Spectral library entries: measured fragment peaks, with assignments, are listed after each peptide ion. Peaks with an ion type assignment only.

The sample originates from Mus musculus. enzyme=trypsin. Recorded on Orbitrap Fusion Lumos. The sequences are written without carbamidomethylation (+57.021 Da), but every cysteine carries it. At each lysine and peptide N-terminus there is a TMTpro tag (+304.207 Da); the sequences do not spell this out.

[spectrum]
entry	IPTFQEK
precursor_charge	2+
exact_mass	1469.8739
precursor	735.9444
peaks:
    120.080 / 189 [imm. F]
    305.214 / 999 [intact tag]
    390.303 / 743 [a1]
    418.298 / 926 [b1]
    451.319 / 777 [y1]
    474.235 / 61 [int(PTFQ)]
    562.350 / 48 [y2-H2O]
    580.361 / 162 [y2]
    616.397 / 70 [b3]
    691.396 / 59 [y3-NH3]
    708.420 / 109 [y3]
    855.488 / 131 [y4]
    956.534 / 86 [y5]
    1035.581 / 109 [y6-H2O]
    1053.587 / 448 [y6]
Probability correct: 99%

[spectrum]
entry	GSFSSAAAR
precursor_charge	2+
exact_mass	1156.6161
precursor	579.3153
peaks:
    112.087 / 75 [imm. R-NH3]
    120.080 / 167 [imm. F]
    158.092 / 294 [y1-NH3]
    175.119 / 999 [y1]
    229.129 / 188 [y2-NH3]
    246.156 / 94 [y2]
    300.166 / 84 [y3-NH3]
    305.214 / 230 [intact tag]
    317.193 / 124 [y3]
    362.235 / 90 [b1]
    388.230 / 121 [y4]
    449.267 / 142 [b2]
    475.262 / 102 [y5]
    562.291 / 71 [y6]
    596.336 / 145 [b3]
    665.357 / 110 [b4-H2O]
    683.367 / 108 [b4]
    709.362 / 104 [y7]
    752.389 / 411 [b5-H2O]
    770.399 / 217 [b5]
    841.436 / 245 [b6]
    912.471 / 148 [b7]
Probability correct: 99%

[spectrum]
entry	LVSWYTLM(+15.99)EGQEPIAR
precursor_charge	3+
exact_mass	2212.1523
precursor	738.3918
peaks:
    136.075 / 950 [imm. Y]
    159.091 / 379 [imm. W]
    175.119 / 439 [y1]
    183.149 / 150 [int(PI-CO)]
    211.144 / 96 [int(PI)]
    246.156 / 95 [y2]
    305.214 / 464 [intact tag]
    390.303 / 237 [a1]
    418.298 / 999 [b1]
    439.265 / 147 [y4-NH3]
    456.292 / 599 [y4]
    517.366 / 526 [b2]
    585.334 / 110 [y5]
    586.387 / 301 [b3-H2O]
    604.398 / 791 [b3]
    762.482 / 223 [a4]
    770.414 / 622 [y7]
    772.465 / 236 [b4-H2O]
    790.476 / 516 [b4]
    881.442 / 138 [y8-H2O]
    899.456 / 506 [y8]
    953.538 / 203 [b5]
    982.492 / 510 [y9-CH4SO]
    1036.575 / 308 [b6-H2O]
    1046.489 / 143 [y9]
    1054.587 / 234 [b6]
    1095.576 / 223 [y10-CH4SO]
    1196.623 / 202 [y11-CH4SO]
Probability correct: 99%

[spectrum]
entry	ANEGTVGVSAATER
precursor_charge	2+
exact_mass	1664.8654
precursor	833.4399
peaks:
    112.087 / 93 [imm. R-NH3]
    158.092 / 263 [y1-NH3]
    175.119 / 999 [y1]
    287.135 / 115 [y2-NH3]
    304.161 / 133 [y2]
    305.214 / 338 [intact tag]
    348.256 / 278 [a1]
    376.251 / 395 [b1]
    388.182 / 169 [y3-NH3]
    402.161 / 96 [int(NEGT)]
    405.209 / 88 [y3]
    476.246 / 182 [y4]
    490.294 / 204 [b2]
    547.283 / 183 [y5]
    591.341 / 108 [a3]
    619.336 / 204 [b3]
    634.314 / 186 [y6]
    676.356 / 157 [b4]
    716.356 / 236 [y7-NH3]
    733.381 / 144 [y7]
    759.394 / 187 [b5-H2O]
    777.404 / 391 [b5]
    790.404 / 314 [y8]
    824.924 / 96 [prec-NH3²⁺]
    876.472 / 154 [b6]
    889.472 / 208 [y9]
    933.494 / 373 [b7]
    990.518 / 147 [y10]
    1032.562 / 91 [b8]
    1047.540 / 838 [y11]
    1158.569 / 113 [y12-H2O]
    1176.582 / 231 [y12]
    1273.598 / 139 [y13-NH3]
    1290.624 / 467 [y13]
Probability correct: 99%